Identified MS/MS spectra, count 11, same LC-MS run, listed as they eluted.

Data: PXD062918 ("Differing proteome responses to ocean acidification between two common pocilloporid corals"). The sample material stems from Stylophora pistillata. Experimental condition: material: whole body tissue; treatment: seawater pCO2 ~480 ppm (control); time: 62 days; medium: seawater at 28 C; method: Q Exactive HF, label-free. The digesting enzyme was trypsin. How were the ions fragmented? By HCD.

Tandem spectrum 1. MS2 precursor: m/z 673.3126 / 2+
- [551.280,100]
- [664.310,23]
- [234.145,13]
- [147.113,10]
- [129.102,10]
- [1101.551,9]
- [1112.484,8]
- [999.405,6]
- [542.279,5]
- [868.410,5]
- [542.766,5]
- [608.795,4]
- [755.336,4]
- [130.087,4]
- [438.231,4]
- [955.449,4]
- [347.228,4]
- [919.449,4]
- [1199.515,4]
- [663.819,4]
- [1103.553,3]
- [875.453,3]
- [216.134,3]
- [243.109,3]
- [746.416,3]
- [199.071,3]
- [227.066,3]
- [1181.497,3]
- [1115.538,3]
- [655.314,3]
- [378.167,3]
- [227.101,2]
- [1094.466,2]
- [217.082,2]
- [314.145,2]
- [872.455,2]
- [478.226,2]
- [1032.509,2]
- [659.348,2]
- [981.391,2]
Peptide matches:
#1 EDPEERNELSK (99%)
Theoretical neutral mass: 1344.6157 Da; Precursor error: -3.8 ppm; Intensity explained: 84%; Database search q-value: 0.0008; Residues the ladder does not order: P3-E4, R6-E8
Peak identities: 551.280: y9 2+, 664.310: parent-H2O 2+, 234.145: y2, 147.113: y1, 129.102: y1-H2O, 1101.551: y9, 1112.484: b9, 999.405: b8, 542.279: y9-H2O 2+, 542.766: y9-NH3 2+, 608.795: y10 2+, 755.336: int. PEERNE, 130.087: y1-NH3, 438.231: y7 2+, 347.228: y3, 1199.515: b10, 875.453: y7, 216.134: y2-H2O, 746.416: y6, 227.066: b2-H2O, 1181.497: b10-H2O, 227.101: int. PE, 1094.466: b9-H2O, 217.082: a2, 981.391: b8-H2O

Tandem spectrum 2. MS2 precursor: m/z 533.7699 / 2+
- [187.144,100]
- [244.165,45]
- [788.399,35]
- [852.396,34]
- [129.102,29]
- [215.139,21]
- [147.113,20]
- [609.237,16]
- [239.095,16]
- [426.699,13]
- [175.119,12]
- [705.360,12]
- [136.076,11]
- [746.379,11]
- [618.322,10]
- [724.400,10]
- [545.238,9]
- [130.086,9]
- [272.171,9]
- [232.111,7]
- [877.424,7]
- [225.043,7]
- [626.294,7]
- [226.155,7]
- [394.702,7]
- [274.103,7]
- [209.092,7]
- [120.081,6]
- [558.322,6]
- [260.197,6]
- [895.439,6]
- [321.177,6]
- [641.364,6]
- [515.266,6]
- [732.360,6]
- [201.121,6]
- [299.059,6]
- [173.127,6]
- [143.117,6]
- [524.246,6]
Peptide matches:
#1 TIM(+15.99)M(+15.99)TNVPK (99%)
Theoretical neutral mass: 1065.5199 Da; Precursor error: +5.1 ppm; Intensity explained: 62%; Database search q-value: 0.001; Residues the ladder does not order: T1-I2, T5-V7
Peak identities: 187.144: a2, 244.165: y2, 788.399: y7-CH4SO, 852.396: y7, 129.102: y1-H2O, 215.139: b2, 147.113: y1, 426.699: y7 2+, 705.360: y6, 130.086: y1-NH3, 226.155: y2-H2O, 394.702: y7-CH4SO 2+, 558.322: y5, 641.364: y6-CH4SO

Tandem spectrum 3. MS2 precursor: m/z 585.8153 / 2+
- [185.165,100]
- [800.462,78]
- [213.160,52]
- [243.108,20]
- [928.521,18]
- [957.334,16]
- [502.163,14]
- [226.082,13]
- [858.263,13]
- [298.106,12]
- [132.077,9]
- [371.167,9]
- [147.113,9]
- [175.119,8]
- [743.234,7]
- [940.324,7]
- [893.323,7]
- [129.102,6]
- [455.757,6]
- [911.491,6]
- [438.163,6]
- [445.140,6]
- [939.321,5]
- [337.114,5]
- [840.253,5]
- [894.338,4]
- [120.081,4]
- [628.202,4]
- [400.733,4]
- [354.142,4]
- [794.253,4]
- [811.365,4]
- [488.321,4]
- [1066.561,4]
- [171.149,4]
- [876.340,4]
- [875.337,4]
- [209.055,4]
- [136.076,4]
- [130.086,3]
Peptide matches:
#1 NQQPNTSLLR (90%)
Theoretical neutral mass: 1169.6153 Da; Precursor error: +0.7 ppm; Intensity explained: 34%; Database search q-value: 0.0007; Residues the ladder does not order: N1-Q2, P4-T6, S7-L9
Peak identities: 800.462: y7, 243.108: b2, 928.521: y8, 226.082: b2-NH3, 371.167: b3, 175.119: y1, 455.757: y8-H2O 2+, 911.491: y8-NH3, 400.733: y7 2+, 354.142: b3-NH3, 488.321: y4

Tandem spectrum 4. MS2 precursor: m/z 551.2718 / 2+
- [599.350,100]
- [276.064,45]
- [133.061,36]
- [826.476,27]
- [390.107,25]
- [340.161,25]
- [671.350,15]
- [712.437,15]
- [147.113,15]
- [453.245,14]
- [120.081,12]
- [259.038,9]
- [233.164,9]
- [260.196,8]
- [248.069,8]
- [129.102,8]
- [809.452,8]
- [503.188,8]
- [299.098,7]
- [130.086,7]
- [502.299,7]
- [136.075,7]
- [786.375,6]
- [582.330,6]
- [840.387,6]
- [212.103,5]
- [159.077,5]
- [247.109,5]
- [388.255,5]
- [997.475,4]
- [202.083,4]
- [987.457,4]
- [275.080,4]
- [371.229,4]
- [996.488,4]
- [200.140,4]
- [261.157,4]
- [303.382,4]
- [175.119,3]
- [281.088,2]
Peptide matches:
#1 DC(+57.02)NLPNQIK (99%)
Theoretical neutral mass: 1100.5284 Da; Precursor error: +0.5 ppm; Intensity explained: 70%; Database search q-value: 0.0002; Residues the ladder does not order: D1-C2
Peak identities: 599.350: y5, 276.064: b2, 826.476: y7, 390.107: b3, 340.161: int. PNQ, 712.437: y6, 147.113: y1, 453.245: int. LPNQ, 260.196: y2, 248.069: a2, 129.102: y1-H2O, 809.452: y7-NH3, 503.188: b4, 130.086: y1-NH3, 502.299: y4, 582.330: y5-NH3, 212.103: int. PN, 388.255: y3, 275.080: int. C(+57.02)N, 371.229: y3-NH3

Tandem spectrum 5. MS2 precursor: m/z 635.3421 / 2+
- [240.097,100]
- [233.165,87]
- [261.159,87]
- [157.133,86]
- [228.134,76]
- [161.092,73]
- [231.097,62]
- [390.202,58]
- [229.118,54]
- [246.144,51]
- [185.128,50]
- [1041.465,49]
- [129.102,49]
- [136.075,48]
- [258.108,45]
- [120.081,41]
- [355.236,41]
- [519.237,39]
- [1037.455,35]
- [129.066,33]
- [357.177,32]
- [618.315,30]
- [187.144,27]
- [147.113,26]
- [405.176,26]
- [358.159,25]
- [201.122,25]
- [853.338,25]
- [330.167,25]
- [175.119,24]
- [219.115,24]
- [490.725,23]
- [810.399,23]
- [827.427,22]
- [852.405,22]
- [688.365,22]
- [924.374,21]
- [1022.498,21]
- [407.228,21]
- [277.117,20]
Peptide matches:
#1 TEVIQNNLNPK (90%)
Theoretical neutral mass: 1268.6725 Da; Precursor error: -2.2 ppm; Intensity explained: 13%; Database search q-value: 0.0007; Residues the ladder does not order: T1-E2, Q5-P10
Peak identities: 231.097: b2, 129.102: y1-H2O, 147.113: y1, 330.167: b3, 810.399: y7-NH3, 827.427: y7

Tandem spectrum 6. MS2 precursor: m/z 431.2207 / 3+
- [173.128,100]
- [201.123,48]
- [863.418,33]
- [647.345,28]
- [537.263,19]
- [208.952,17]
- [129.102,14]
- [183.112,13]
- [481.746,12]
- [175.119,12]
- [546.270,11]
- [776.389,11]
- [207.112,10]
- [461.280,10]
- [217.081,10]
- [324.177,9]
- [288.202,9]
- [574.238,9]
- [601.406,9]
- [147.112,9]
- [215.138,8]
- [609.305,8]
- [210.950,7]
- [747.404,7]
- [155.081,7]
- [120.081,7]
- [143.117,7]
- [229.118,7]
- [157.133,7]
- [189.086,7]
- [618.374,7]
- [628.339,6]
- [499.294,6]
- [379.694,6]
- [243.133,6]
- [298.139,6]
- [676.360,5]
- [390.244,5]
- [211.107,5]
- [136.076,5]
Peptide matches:
#1 SLEVSEGEASKR (99%)
Theoretical neutral mass: 1290.6416 Da; Precursor error: -1.0 ppm; Intensity explained: 69%; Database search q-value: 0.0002; Residues the ladder does not order: S1-L2, G7-E8, S10-K11
Peak identities: 173.128: a2, 201.123: b2, 863.418: y8, 647.345: y6, 537.263: y10-H2O 2+, 183.112: b2-H2O, 481.746: y9 2+, 175.119: y1, 546.270: y10 2+, 776.389: y7, 461.280: y4, 217.081: int. SE, 324.177: y6 2+, 215.138: int. LE-CO, 229.118: int. EV, 189.086: int. SE-CO, 379.694: y7-H2O 2+, 243.133: int. LE, 390.244: y3, 211.107: int. EV-H2O

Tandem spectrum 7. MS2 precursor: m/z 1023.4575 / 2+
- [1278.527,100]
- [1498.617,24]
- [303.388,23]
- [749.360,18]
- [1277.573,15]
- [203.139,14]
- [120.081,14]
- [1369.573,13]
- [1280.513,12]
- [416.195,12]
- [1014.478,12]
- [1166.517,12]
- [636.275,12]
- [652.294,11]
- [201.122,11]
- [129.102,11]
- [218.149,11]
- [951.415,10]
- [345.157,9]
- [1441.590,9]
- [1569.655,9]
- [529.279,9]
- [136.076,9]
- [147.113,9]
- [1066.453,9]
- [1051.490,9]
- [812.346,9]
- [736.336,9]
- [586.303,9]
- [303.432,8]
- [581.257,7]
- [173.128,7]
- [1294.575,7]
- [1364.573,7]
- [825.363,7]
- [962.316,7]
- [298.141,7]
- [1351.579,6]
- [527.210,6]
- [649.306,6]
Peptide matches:
#1 SLLDC(+57.02)YQDSSSSEDLQAK (90%)
Theoretical neutral mass: 2044.8895 Da; Precursor error: +5.3 ppm; Intensity explained: 17%; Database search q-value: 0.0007; Residues the ladder does not order: S1-L2, L3-Y6, S9-Q16
Peak identities: 1166.517: y11, 201.122: b2, 129.102: y1-H2O, 218.149: y2, 136.076: immonium Y, 147.113: y1, 1051.490: y10, 173.128: a2, 1294.575: y12
Likely co-fragmented peptide: IGFGTAGYPDDTNSC(+57.02)GDVAK, charge 2, m/z 1022.95; its peaks: 951.415: y9, 1066.453: y10, 1278.527: y12, 1441.590: y13, 1498.617: y14, 1569.655: y15

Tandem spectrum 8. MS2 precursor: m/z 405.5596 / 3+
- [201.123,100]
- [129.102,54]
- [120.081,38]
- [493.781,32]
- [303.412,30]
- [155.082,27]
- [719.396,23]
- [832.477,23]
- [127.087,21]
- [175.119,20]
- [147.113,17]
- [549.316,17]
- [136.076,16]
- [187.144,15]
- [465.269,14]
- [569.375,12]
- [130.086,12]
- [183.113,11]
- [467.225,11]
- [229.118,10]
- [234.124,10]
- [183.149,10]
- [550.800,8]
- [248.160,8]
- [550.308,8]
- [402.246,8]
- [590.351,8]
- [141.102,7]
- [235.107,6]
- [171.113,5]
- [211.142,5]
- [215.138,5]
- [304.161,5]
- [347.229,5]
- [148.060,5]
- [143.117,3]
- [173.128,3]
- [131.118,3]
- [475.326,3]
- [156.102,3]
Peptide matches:
#1 DLGPLEDKVTK (99%)
Theoretical neutral mass: 1213.6554 Da; Precursor error: +1.3 ppm; Intensity explained: 59%; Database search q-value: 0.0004; Residues the ladder does not order: D1-L2
Peak identities: 201.123: a2, 129.102: y1-H2O, 493.781: y9 2+, 155.082: int. GP, 719.396: y6, 832.477: y7, 127.087: int. GP-CO, 147.113: y1, 465.269: y8 2+, 130.086: y1-NH3, 229.118: b2, 248.160: y2, 590.351: y5, 171.113: int. LG, 347.229: y3, 143.117: int. LG-CO, 475.326: y4

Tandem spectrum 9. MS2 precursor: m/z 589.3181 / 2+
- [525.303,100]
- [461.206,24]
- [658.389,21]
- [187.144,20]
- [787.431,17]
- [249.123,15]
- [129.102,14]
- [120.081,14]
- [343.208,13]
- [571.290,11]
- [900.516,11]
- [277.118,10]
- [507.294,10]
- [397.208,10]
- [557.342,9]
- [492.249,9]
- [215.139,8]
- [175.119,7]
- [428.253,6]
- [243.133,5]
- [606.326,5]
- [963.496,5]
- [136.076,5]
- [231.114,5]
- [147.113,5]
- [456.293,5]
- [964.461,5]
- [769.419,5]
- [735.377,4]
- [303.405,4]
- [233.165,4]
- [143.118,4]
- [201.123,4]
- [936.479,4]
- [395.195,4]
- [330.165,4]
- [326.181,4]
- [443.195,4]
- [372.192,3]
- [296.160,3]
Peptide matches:
#1 EFLETTLPAR with an M+1 precursor (85%)
Theoretical neutral mass: 1175.6186 Da; Intensity explained: 32%; Residues the ladder does not order: E1-F2, P8-A9
Peak identities: 658.389: y6, 787.431: y7, 249.123: a2, 120.081: immonium F, 343.208: y3, 900.516: y8, 277.118: b2, 557.342: y5, 175.119: y1, 456.293: y4, 769.419: y7-H2O, 326.181: y3-NH3, 372.192: b3-H2O

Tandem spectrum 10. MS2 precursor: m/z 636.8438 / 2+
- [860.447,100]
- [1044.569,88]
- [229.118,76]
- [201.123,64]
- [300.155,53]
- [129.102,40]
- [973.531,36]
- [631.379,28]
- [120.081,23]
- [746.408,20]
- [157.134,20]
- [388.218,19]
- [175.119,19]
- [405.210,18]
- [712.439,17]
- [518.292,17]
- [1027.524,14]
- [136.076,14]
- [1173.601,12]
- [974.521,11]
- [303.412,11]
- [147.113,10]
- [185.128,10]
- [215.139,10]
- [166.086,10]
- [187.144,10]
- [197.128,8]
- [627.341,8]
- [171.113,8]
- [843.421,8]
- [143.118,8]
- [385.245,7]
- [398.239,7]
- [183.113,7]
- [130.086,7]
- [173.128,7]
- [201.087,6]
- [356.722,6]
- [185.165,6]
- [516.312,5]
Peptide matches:
#1 VEAINDLLTER (99%)
Theoretical neutral mass: 1271.6721 Da; Precursor error: +0.7 ppm; Intensity explained: 71%; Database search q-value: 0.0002; Residues the ladder does not order: T9-E10
Peak identities: 860.447: y7, 1044.569: y9, 229.118: b2, 201.123: a2, 300.155: b3, 973.531: y8, 631.379: y5, 746.408: y6, 157.134: int. AI-CO, 175.119: y1, 405.210: y3, 518.292: y4, 1173.601: y10, 185.128: int. AI, 215.139: int. LT, 187.144: int. LT-CO, 197.128: int. LT-H2O, 843.421: y7-NH3, 201.087: int. EA

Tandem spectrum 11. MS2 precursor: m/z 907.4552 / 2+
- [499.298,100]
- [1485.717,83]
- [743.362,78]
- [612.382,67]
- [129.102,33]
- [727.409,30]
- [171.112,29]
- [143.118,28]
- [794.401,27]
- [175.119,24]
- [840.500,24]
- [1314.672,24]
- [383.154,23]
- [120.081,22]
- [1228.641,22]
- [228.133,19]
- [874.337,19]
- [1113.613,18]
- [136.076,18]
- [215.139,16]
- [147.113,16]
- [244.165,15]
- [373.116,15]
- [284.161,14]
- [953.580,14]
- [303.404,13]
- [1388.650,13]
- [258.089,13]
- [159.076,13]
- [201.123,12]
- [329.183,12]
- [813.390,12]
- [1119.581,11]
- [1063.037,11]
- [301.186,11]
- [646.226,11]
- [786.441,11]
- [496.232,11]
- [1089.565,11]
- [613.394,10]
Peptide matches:
#1 AVGTPC(+57.02)DC(+57.02)LLDIPNLR (99%)
Theoretical neutral mass: 1812.8862 Da; Precursor error: +5.3 ppm; Intensity explained: 66%; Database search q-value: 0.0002; Residues the ladder does not order: A1-V2, P13-L15
Peak identities: 499.298: y4, 1485.717: y12, 743.362: y12 2+, 612.382: y5, 727.409: y6, 171.112: b2, 143.118: a2, 175.119: y1, 840.500: y7, 1228.641: y10, 228.133: b3, 1113.613: y9, 373.116: int. PC(+57.02)D, 953.580: y8, 1388.650: y11, 258.089: int. PC(+57.02), 159.076: int. GT, 329.183: b4, 813.390: y14-H2O 2+, 301.186: a4